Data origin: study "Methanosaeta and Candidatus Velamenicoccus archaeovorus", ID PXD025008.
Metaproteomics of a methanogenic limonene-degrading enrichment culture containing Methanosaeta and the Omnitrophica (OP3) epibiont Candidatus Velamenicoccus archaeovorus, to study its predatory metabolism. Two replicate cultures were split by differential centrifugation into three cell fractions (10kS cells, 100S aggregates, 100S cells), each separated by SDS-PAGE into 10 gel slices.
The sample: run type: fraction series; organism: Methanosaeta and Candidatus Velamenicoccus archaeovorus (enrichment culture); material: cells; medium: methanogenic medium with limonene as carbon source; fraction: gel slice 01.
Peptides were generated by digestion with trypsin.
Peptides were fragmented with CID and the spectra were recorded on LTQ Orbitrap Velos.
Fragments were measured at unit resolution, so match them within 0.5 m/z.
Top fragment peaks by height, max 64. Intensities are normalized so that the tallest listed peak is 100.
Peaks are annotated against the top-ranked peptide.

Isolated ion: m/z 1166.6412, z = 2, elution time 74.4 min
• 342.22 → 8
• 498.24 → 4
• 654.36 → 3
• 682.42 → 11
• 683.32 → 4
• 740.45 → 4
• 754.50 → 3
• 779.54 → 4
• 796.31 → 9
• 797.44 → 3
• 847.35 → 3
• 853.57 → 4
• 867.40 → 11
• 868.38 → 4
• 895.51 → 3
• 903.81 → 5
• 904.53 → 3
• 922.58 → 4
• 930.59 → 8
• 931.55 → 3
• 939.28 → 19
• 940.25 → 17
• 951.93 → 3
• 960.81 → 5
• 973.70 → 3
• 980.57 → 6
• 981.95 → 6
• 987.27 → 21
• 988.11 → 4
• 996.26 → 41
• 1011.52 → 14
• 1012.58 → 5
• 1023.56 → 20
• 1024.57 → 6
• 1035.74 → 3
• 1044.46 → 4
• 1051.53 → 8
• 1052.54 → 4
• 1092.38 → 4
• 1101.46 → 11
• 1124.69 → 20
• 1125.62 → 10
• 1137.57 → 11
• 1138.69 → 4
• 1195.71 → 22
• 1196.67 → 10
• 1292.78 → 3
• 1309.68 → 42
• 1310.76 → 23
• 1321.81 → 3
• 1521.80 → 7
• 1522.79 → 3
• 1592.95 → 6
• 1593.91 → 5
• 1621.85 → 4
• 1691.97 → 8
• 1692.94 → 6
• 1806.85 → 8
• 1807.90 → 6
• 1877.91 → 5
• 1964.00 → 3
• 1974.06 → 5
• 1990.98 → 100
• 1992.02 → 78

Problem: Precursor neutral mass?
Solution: 2331.268 Da, from (m/z − 1.00728) × 2.

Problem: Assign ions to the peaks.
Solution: [(853.57, "b9"), (922.58, "b10-H2O"), (996.26, "b21++"), (1011.52, "b11"), (1012.58, "b11 13C"), (1023.56, "y10"), (1024.57, "y10 13C"), (1101.46, "b23++"), (1124.69, "b12"), (1125.62, "b12 13C"), (1137.57, "y11"), (1138.69, "y11 13C"), (1195.71, "b13"), (1196.67, "b13 13C"), (1292.78, "b14-NH3"), (1309.68, "b14"), (1310.76, "b14 13C"), (1321.81, "y13"), (1521.80, "b16"), (1522.79, "b16 13C"), (1691.97, "b18"), (1692.94, "b18 13C"), (1806.85, "b19"), (1807.90, "b19 13C"), (1877.91, "b20"), (1974.06, "b21-NH3"), (1990.98, "b21"), (1992.02, "b21 13C")]

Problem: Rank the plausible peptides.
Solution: ALGKPTGDLSALANPDAVDAIPLI (prob. 0.99)

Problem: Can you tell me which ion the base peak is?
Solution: The ion at m/z 1990.98 is b21, corresponding to the first 21 residues (ALGKPTGDLSALANPDAVDAI), charge 1+.

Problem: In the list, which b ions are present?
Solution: b9, b11, b12, b13, b14, b16, b18, b19, b20, b21 and b23.